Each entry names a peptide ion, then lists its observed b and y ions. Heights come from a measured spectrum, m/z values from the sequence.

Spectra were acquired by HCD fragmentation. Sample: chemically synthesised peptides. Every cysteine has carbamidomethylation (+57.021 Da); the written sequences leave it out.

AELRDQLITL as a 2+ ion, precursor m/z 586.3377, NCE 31
```
    '132.102' '140' = y1
    '201.087' '50' = b2
    '233.150' '999' = y2
    '346.234' '20' = y3
    '357.182' '80' = b6 2+
    '413.725' '90' = b7 2+
    '470.272' '40' = b4
    '520.790' '240' = b9 2+
    '585.299' '30' = b5
    '713.358' '210' = b6
    '826.442' '809' = b7
    '858.504' '10' = y7
    '939.526' '849' = b8
    '971.588' '30' = y8
    '1040.573' '80' = b9
```

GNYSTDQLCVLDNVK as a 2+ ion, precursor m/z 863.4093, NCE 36
```
    '147.113' '290' = y1
    '172.072' '999' = b2
    '246.181' '230' = y2
    '335.135' '310' = b3
    '360.224' '529' = y3
    '422.167' '60' = b4
    '475.251' '639' = y4
    '588.335' '739' = y5
    '687.404' '380' = y6
    '847.434' '659' = y7
    '960.518' '340' = y8
    '1088.577' '140' = y9
    '1203.604' '160' = y10
    '1304.651' '180' = y11
    '1391.683' '130' = y12
```

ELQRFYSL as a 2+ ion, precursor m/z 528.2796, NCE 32
```
    '132.102' '679' = y1
    '219.134' '999' = y2
    '243.134' '70' = b2
    '337.685' '30' = b5 2+
    '382.197' '30' = y3
    '527.294' '230' = b4
    '674.362' '340' = b5
    '685.367' '350' = y5
    '813.425' '879' = y6
    '837.425' '490' = b6
    '924.457' '260' = b7
    '926.509' '60' = y7
```

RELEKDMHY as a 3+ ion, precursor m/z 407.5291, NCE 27
```
    '182.081' '310' = y1
    '286.151' '210' = b2
    '319.140' '220' = y2
    '328.690' '10' = b5 2+
    '386.203' '240' = b6 2+
    '399.235' '460' = b3
    '411.676' '20' = y6 2+
    '450.181' '140' = y3
    '451.724' '180' = b7 2+
    '468.218' '40' = y7 2+
    '520.253' '999' = b8 2+
    '528.278' '509' = b4
    '565.208' '380' = y4
    '656.373' '40' = b5
    '693.302' '170' = y5
    '771.400' '60' = b6
    '822.345' '20' = y6
    '902.440' '30' = b7
```

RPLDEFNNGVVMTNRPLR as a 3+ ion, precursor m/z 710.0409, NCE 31
```
    '175.119' '375' = y1
    '385.256' '250' = y3
    '482.272' '500' = b4
    '522.249' '375' = b9 2+
    '611.315' '125' = b5
    '759.404' '250' = y13 2+
    '823.925' '749' = y14 2+
    '872.426' '375' = b7
    '881.439' '250' = y15 2+
    '977.502' '250' = b17 2+
    '986.507' '999' = y17 2+
    '1043.490' '375' = b9
    '1142.559' '250' = b10
```